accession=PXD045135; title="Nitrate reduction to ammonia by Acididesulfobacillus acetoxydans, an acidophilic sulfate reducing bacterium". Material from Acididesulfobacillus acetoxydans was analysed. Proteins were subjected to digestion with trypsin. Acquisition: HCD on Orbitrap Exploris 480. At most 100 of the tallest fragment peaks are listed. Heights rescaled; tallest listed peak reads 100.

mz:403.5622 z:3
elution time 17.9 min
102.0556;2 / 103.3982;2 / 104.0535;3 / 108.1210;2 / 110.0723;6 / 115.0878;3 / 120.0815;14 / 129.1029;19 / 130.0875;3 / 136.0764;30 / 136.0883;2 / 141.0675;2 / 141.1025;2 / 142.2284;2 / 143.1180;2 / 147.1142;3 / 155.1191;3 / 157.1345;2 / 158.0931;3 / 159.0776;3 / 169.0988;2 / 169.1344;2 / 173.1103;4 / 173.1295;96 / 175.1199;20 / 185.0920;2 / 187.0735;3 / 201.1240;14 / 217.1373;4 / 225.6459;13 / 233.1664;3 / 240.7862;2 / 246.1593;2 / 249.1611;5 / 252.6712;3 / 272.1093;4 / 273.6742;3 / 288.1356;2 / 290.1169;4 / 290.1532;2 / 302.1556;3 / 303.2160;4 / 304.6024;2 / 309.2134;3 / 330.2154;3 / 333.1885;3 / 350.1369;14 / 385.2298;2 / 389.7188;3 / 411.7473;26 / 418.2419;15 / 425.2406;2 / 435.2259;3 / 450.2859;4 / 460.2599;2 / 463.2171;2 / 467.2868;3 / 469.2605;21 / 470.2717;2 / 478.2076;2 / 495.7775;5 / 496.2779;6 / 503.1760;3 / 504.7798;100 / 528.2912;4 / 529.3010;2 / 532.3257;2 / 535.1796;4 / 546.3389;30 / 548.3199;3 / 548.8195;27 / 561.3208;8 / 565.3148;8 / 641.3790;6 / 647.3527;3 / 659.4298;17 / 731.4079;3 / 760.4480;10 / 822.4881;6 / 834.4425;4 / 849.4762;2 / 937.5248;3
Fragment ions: y1 +R (175.12), y3 +KD (418.24), y4 +K (546.34), y4(2+) (273.67), y5 +L (659.43), y5(2+) (330.22), y6 +Y (822.49), y6(2+) (411.75), y7 +D (937.52), y7(2+) (469.26), y8(2+) +A (504.78), y9(2+) +L (561.32), b2 +SL (201.12), y1-NH3 (158.09), y8-H2O(2+) (495.78), a2 (173.13), AD-CO internal (159.08), AD internal (187.07), ADY internal (350.14), imm Y (136.08)
Ranked matches: {"SLADYLKKDR": "firm, 99%"}
Modifications: none
Chemical formula: C53H89N15O17
Calculated mass: 1207.6561 Da
Matched intensity: 62%
Cleavages seen: 8 of 9
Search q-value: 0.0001
Organism: Acididesulfobacillus acetoxydans
Neutral mass: 1207.665 Da
Residues whose order the peaks leave open: K8-D9